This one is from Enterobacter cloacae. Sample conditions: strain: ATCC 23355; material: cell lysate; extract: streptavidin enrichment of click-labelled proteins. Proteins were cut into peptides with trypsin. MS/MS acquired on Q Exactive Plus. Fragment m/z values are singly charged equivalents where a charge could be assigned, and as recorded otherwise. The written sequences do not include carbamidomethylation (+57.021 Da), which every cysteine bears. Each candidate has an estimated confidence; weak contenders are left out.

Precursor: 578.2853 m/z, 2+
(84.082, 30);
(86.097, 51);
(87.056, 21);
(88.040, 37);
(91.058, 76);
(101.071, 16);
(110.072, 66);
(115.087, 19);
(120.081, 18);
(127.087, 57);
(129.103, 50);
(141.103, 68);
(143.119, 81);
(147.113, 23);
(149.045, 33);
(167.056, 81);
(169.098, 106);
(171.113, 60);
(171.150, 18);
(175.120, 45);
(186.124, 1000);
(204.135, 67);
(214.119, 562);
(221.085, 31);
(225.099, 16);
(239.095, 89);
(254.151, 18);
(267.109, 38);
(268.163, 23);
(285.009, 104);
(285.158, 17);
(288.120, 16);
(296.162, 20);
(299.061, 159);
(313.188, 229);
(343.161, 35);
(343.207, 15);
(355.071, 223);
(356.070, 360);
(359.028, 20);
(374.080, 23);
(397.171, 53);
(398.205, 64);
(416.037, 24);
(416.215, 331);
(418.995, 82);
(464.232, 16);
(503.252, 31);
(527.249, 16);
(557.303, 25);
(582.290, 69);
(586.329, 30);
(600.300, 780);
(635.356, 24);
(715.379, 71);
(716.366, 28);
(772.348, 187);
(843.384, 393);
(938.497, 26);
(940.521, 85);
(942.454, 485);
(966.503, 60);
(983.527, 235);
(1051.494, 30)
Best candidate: NVVAGDPSPDGK (almost certain)
Modified residues: none
Precursor error: -0.6 ppm
Share of listed intensity explained: 64%
Bond coverage: 8 of 11
From protein: Proline--tRNA ligase (proS, A0ABD0BY45)
Protein's organism: Enterobacter cloacae
Order not shown by the fragments: N1-V2, G5-D6, P9-D10
Peak annotations:
84.082,Imm-K-NH3
87.056,a1
88.040,Imm-D
129.103,y1-H2O
143.119,int VA-CO
147.113,y1
171.113,int VA
186.124,a2
204.135,y2
214.119,b2
296.162,b3-NH3
313.188,b3
343.161,int VAGD
397.171,int DPSP
398.205,y4-H2O
416.215,y4
503.252,y5
582.290,y6-H2O
600.300,y6
772.348,y8
843.384,y9
942.454,y10